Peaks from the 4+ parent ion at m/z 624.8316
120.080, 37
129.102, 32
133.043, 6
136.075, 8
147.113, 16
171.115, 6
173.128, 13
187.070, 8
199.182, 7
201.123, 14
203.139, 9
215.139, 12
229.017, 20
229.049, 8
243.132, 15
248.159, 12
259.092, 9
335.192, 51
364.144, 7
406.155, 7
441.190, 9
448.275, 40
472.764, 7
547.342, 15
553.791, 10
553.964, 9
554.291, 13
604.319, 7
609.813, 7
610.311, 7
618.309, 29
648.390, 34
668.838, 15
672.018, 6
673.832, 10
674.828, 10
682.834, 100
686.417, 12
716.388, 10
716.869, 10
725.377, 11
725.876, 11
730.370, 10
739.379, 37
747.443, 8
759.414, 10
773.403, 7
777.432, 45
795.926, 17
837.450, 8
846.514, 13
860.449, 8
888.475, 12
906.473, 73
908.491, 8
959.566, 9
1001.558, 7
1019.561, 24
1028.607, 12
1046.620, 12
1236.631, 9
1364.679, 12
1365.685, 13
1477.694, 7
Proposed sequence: KKTSQIGESFEEILEETVISTK - confident, 99%
Modified residues: none; Elemental formula: C109H182N26O40; Calculated monoisotopic mass: 2495.3007 Da; Explained intensity: 73%; Bonds covered: 14 of 21; From protein: Alpha-internexin (INA, Q16352); Measured neutral mass: 2495.297 Da; Residues the ladder does not order: T3-I6, G7-F10
Ion assignments: 147.113 = y1, 248.159 = y2, 335.192 = y3, 448.275 = y4, 547.342 = y5, 648.390 = y6, 777.432 = y7, 906.473 = y8, 1019.561 = y9, 129.102 = b2^2, 686.417 = b6, 553.791 = b10^2, 618.309 = b11^2, 1364.679 = b12, 682.834 = b12^2, 739.379 = b13^2, 795.926 = b14^2, 860.449 = b15^2, 759.414 = y7-18, 888.475 = y8-18, 1001.558 = y9-18, 171.115 = b3-17^2, 673.832 = b12-18^2, 730.370 = b13-18^2, 173.128 = int(TV-28), 187.070 = int(GE), 201.123 = int(TV), 215.139 = int(EI-28), 243.132 = int(EI), 259.092 = int(EE), 120.080 = immonium F, 554.291 = b10^2 M+1, 1365.685 = b12 M+1

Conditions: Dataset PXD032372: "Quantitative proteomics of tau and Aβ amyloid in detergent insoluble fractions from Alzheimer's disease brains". The sample was prepared from Homo sapiens. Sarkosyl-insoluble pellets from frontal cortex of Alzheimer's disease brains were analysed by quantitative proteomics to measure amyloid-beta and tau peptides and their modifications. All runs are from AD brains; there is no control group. Sample details: material: frontal cortex; clinical group: Alzheimer's disease. The protease used was Lys-N. Instrument = Orbitrap Eclipse; fragmentation = HCD.